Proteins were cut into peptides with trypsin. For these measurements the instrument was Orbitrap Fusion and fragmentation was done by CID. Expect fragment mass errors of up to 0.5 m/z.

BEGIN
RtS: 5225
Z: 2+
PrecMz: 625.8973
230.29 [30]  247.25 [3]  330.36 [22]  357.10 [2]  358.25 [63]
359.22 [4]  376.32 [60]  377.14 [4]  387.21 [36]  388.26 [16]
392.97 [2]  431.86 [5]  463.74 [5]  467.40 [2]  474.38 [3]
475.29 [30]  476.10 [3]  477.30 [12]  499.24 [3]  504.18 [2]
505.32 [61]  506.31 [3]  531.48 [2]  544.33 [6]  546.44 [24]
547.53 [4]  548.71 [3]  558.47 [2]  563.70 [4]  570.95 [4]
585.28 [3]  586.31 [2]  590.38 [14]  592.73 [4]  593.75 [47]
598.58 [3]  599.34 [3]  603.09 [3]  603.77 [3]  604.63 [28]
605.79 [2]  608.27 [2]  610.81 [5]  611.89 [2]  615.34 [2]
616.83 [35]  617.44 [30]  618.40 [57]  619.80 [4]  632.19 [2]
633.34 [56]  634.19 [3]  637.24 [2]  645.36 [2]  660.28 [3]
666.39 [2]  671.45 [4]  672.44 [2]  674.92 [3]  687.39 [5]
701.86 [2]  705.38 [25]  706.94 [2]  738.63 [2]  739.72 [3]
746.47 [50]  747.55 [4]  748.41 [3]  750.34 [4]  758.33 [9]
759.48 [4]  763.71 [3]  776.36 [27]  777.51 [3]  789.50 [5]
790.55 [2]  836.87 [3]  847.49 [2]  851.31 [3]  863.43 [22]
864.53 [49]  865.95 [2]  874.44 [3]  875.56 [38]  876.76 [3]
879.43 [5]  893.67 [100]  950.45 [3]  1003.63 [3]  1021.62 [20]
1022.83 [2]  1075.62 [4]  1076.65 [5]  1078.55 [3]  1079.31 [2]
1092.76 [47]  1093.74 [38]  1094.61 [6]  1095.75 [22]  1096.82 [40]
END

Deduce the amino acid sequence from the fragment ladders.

Neutral mass 1249.780 Da (precursor m/z 625.8973, 2+).

y series, C-terminal residue first, counted from water plus a proton (19.018):
y1 376.32: +357.30 = K(+229.16)
y2 475.29: +98.97 = V
y3 546.44: +71.15 = A
y4 633.34: +86.90 = S
y5 746.47: +113.13 = L/I
y6 893.67: +147.20 = F
From the last y ion to the intact peptide (MH+): 357.12 = Q with the terminal +229.16

b ions: N-terminus first, starting mass one proton (1.007):
b1 358.25: +357.24 = Q with the terminal +229.16
b2 505.32: +147.07 = F
b3 618.40: +113.08 = L/I
b4 705.38: +86.98 = S
b5 776.36: +70.98 = A
b6 875.56: +99.20 = V
Between the last b ion and the whole peptide (MH+ - H2O): 357.22 = K(+229.16)

Peptide match [+229.1629]-QFISAVK[+229.1629]; calc. mass 1249.780 Da. The steps do not tell L from I, so the letters chosen there are not shown by the ladders.

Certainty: 99%
Matched peaks:
330.36,a1
358.25,b1
376.32,y1
377.14,y1 M+1
475.29,y2
476.10,y2 M+1
477.30,a2
505.32,b2
506.31,b2 M+1
546.44,y3
547.53,y3 M+1
590.38,a3
616.83,precursor-H2O^2
618.40,b3
633.34,y4
634.19,y4 M+1
687.39,b4-H2O
705.38,b4
746.47,y5
747.55,y5 M+1
758.33,b5-H2O
776.36,b5
777.51,b5 M+1
875.56,b6
893.67,y6